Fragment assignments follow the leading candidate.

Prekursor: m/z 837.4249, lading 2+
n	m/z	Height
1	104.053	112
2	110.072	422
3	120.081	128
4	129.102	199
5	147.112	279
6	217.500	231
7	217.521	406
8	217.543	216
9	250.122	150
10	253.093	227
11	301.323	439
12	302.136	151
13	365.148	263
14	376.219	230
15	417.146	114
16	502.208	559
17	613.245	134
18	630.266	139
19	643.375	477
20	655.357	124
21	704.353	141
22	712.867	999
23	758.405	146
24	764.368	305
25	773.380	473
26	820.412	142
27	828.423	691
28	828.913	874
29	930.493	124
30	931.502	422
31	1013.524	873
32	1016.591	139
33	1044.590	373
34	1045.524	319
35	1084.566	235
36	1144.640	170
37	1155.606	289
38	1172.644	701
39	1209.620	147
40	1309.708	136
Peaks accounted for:
b13^2: 712.867
p-NH3^2: 828.913
b11: 1172.644
p-H2O^2: 828.423
y4: 502.208
immonium H: 110.072
b9: 931.502
b10: 1044.590
b14^2: 764.368
b11-NH3: 1155.606
y1: 147.112
y3: 365.148
internal-HD: 253.093
y1-H2O: 129.102
a11: 1144.640
y2: 250.122
b13-NH3^2: 704.353
a10: 1016.591
y5: 630.266
b12: 1309.708
y5-NH3: 613.245
immonium F: 120.081
b12^2: 655.357
Match: RAEFLGSGLLQHDCK
Posterior probability: 90%
Lower-ranked matches: none found
PTMs: none
Chemical formula: C72H116N22O22S
Theoretical neutral mass: 1672.8355 Da
Precursor error: -0.2 ppm
Matched intensity: 62%
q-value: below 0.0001
Taxon: Mus musculus

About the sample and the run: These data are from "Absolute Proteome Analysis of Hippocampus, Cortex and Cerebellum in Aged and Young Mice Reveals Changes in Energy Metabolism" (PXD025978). In terms of species, the sample is from Mus musculus. Conditions of this sample: strain: C57BL/10J; extract: SDS lysate, MED FASP LysC and trypsin digest. Proteins were digested with trypsin. Fragment spectra were generated by HCD and measured on Q Exactive HF.